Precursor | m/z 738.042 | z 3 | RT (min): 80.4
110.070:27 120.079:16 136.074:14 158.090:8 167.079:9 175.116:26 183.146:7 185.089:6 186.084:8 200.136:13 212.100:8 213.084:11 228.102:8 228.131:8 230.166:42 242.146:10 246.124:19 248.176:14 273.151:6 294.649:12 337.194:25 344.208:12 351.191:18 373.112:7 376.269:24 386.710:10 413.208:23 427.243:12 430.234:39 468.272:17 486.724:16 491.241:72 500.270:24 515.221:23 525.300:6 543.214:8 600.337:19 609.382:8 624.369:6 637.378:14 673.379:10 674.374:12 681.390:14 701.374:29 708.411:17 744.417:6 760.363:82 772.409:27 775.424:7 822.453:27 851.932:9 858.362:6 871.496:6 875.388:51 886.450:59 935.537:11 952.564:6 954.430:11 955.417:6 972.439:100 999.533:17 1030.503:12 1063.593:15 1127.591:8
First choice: [TMT6plex]-NM[Oxidation]PLANLQIPN[Deamidated]C[Carbamidomethyl]GLPSAR
P(correct): 99%
Modified residues: a TMT 6/10/11-plex tag on the N-terminus, oxidation on M2, deamidation on N11 and carbamidomethylation on C12
Matched intensity: 71%
Backbone bonds with an ion: 13 of 17
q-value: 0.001
From protein: BDNF/NT-3 growth factors receptor (Ntrk2, P15209)
Position in protein: 183-200
Stretches of unproven order: P3-L4, G13-L14, P15-A17
Assigned peaks:
158.090 → y1-NH3
167.079 → internal PS-H2O
175.116 → y1
185.089 → internal PS
186.084 → internal AN
200.136 → internal NL-CO
213.084 → internal PN[Deamidated]
228.131 → internal NL
230.166 → whole tag
242.146 → internal LQ
344.208 → b1
373.112 → internal PN[Deamidated]C[Carbamidomethyl]
413.208 → y4-NH3
427.243 → b2-CH4SO
430.234 → y4
486.724 → y9^2
491.241 → b2
525.300 → y5-H2O
543.214 → internal PN[Deamidated]C[Carbamidomethyl]GL
600.337 → y6
637.378 → b4-CH4SO
673.379 → a4
701.374 → b4
708.411 → b5-CH4SO
744.417 → a5
760.363 → y7
772.409 → b5
822.453 → b6-CH4SO
858.362 → y8-NH3
875.388 → y8
886.450 → b6
935.537 → b7-CH4SO
954.430 → y9-H2O
955.417 → y9-NH3
972.439 → y9
999.533 → b7
1063.593 → b8-CH4SO
1127.591 → b8

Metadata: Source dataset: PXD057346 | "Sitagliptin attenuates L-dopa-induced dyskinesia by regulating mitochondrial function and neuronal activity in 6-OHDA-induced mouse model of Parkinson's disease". The sample was prepared from Mus musculus. Sample details: run type: fraction series; material: striatum; mixed conditions: vehicle + L-dopa and sitagliptin + L-dopa; fraction: fraction 11. For digestion, trypsin was used. The peptide ions were fragmented by HCD; the mass spectrometer was Orbitrap Exploris 240.